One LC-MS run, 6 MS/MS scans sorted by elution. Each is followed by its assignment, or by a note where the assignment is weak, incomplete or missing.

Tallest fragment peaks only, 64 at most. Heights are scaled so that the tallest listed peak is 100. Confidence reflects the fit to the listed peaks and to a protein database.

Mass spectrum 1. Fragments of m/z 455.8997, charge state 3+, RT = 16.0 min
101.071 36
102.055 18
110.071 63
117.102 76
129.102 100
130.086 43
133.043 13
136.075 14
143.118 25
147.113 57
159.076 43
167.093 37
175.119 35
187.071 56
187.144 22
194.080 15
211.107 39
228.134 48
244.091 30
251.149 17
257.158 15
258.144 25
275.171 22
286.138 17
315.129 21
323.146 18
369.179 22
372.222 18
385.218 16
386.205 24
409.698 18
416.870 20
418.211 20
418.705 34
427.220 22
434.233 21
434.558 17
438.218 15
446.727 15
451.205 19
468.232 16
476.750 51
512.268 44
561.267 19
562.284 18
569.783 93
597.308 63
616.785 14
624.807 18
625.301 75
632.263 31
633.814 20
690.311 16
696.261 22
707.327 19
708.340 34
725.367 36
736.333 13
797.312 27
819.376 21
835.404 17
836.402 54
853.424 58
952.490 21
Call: VQDAVQQH[+57.0215]QQK
P(correct): 0.75
Could also be: another sequence or form (confidence 0.25)
Observed mass: 1364.677 Da
What each peak is: 101.071 immonium Q; 110.071 immonium H; 129.102 y1-H2O; 130.086 y1-NH3; 147.113 y1; 159.076 int. DA-CO; 187.071 int. DA; 211.107 b2-NH3; 228.134 b2; 244.091 int. QD; 257.158 y2-H2O; 258.144 y2-NH3; 275.171 y2; 286.138 int. DAV; 315.129 int. QDA; 323.146 int. QH[+57.0215]; 385.218 y3-H2O; 386.205 y3-NH3; 418.705 y6-NH3++; 427.220 y6++; 451.205 int. QQH[+57.0215]; 476.750 y7++; 512.268 y8++; 561.267 y9-NH3++; 569.783 y9++; 597.308 y4; 624.807 y10-H2O++; 625.301 y10-NH3++; 633.814 y10++; 708.340 y5-NH3; 725.367 y5; 836.402 y6-NH3; 853.424 y6; 952.490 y7

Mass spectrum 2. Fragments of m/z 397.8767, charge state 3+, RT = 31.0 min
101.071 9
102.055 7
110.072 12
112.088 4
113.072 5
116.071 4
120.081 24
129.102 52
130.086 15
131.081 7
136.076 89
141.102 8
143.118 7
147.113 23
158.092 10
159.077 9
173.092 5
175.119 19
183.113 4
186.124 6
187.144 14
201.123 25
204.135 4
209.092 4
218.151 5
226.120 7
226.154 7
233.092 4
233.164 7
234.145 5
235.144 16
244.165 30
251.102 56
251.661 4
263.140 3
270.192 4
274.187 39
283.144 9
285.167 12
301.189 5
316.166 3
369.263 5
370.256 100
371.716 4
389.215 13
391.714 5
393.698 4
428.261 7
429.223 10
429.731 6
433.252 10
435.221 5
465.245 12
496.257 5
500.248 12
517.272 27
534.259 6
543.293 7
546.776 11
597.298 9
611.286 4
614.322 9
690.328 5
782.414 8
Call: VYFK[+57.0215]DTHPK
P(correct): 0.70
Could also be: another sequence or form (confidence 0.30)
Observed mass: 1190.608 Da
What each peak is: 110.072 immonium H; 120.081 immonium F; 129.102 y1-H2O; 130.086 y1-NH3; 136.076 immonium Y; 147.113 y1; 226.154 y2-H2O; 235.144 a2; 244.165 y2; 263.140 b2; 391.714 y6++; 465.245 y7++; 496.257 int. YFK[+57.0215]; 546.776 y8++; 597.298 y5; 611.286 int. YFK[+57.0215]D; 782.414 y6

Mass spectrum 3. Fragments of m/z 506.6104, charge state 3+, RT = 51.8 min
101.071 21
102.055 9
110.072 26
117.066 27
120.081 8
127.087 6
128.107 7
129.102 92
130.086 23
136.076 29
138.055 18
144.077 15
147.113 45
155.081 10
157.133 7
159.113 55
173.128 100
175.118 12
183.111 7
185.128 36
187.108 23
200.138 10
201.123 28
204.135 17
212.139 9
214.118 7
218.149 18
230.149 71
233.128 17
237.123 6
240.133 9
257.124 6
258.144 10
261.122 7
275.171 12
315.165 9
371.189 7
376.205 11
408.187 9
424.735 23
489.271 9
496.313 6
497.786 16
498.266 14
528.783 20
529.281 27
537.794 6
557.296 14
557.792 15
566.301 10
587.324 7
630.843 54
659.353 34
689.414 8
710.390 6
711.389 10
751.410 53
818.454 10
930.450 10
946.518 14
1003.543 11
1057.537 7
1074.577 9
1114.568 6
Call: unidentified
Observed mass: 1516.809 Da

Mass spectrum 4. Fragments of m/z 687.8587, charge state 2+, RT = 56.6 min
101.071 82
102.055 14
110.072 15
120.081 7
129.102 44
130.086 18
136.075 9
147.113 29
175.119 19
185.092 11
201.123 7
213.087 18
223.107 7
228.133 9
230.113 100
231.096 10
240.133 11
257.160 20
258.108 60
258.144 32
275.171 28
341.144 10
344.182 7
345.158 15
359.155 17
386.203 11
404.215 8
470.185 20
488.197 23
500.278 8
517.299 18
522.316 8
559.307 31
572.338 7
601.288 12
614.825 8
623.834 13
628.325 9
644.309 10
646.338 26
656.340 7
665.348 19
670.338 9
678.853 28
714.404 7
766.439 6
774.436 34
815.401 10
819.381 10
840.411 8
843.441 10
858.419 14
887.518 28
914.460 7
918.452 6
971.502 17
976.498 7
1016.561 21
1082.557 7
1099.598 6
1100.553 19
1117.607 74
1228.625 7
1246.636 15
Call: [+57.0215]-AETELKELEQK
P(correct): 0.80
Could also be: AE[+57.0215]TELKELEQK (confidence 0.05)
Too few site-determining ions to place the modification firmly.
Observed mass: 1373.703 Da
What each peak is (first sequence): 101.071 a1; 102.055 immonium E; 129.102 y1-H2O; 130.086 y1-NH3; 147.113 y1; 213.087 int. ET-H2O; 230.113 a2; 231.096 int. ET; 257.160 y2-H2O; 258.108 b2; 258.144 y2-NH3; 275.171 y2; 341.144 b3-H2O; 344.182 int. TEL; 359.155 b3; 386.203 y3-H2O; 404.215 y3; 470.185 b4-H2O; 488.197 b4; 500.278 y4-NH3; 517.299 y4; 559.307 y9++; 601.288 b5; 614.825 y10-H2O++; 623.834 y10++; 628.325 y5-H2O; 646.338 y5; 678.853 precursor-H2O++; 774.436 y6; 840.411 b7-H2O; 858.419 b7; 887.518 y7; 971.502 b8; 1016.561 y8; 1099.598 y9-H2O; 1100.553 b9; 1117.607 y9; 1246.636 y10

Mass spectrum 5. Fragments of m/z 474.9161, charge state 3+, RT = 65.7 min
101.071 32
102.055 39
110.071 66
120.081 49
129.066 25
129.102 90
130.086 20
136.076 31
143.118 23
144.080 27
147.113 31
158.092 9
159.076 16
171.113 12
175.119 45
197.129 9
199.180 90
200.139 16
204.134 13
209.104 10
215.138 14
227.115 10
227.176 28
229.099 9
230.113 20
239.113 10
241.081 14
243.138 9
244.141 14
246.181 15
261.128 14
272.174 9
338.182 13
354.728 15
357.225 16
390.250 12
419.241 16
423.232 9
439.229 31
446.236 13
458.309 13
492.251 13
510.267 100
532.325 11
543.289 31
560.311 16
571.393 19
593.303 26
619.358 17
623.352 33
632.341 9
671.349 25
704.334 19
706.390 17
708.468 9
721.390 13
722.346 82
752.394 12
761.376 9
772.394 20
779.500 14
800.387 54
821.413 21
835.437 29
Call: SRLE[+57.0215]QEIATYR
P(correct): 0.75
Could also be: another sequence or form (confidence 0.25)
Observed mass: 1421.726 Da
What each peak is: 101.071 immonium Q; 102.055 immonium E; 136.076 immonium Y; 158.092 y1-NH3; 175.119 y1; 227.115 b2-NH3; 244.141 b2; 338.182 y2; 357.225 b3; 439.229 y3; 492.251 y4-H2O; 510.267 y4; 543.289 b4; 623.352 y5; 671.349 b5; 752.394 y6; 772.394 a6; 800.387 b6

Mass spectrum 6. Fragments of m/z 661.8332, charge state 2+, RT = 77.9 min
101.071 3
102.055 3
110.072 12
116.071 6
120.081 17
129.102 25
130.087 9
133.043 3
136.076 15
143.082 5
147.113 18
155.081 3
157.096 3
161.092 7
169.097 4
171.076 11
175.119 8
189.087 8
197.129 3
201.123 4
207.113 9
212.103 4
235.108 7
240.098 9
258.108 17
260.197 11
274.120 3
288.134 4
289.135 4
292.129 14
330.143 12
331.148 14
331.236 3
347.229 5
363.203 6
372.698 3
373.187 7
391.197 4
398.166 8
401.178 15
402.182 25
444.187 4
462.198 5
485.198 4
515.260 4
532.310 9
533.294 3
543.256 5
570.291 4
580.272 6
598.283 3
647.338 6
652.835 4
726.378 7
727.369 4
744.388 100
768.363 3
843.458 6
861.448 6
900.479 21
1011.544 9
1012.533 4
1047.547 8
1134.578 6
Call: STSFGVPN[+0.9840]ANSIK
P(correct): 0.50
Could also be: STSFGVPNAN[+0.9840]SIK (confidence 0.50)
Too few site-determining ions to place the modification firmly.
Observed mass: 1321.652 Da
What each peak is (first sequence): 120.081 immonium F; 129.102 y1-H2O; 130.087 y1-NH3; 147.113 y1; 157.096 int. GV; 161.092 a2; 171.076 b2-H2O; 189.087 b2; 197.129 int. VP; 201.123 int. SI; 207.113 int. SF-CO; 235.108 int. SF; 258.108 b3-H2O; 260.197 y2; 274.120 int. SFG-H2O; 292.129 int. SFG; 347.229 y3; 372.698 y7++; 391.197 int. SFGV; 398.166 int. PN[+0.9840]AN; 462.198 b5-H2O; 485.198 int. PN[+0.9840]ANS; 532.310 y5; 598.283 int. PN[+0.9840]ANSI; 647.338 y6; 726.378 y7-H2O; 727.369 y7-NH3; 744.388 y7; 843.458 y8; 900.479 y9; 1047.547 y10; 1134.578 y11

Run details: Origin (species): Mus musculus. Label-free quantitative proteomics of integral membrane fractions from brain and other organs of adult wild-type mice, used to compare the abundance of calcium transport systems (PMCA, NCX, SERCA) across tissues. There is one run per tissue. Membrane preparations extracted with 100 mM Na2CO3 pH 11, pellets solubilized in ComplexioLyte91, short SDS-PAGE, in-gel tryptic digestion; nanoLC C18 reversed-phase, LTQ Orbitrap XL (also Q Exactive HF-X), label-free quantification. Sample details: genotype: wild type; material: bladder; extract: integral membrane fraction (carbonate-extracted); time: adult. Digest: trypsin.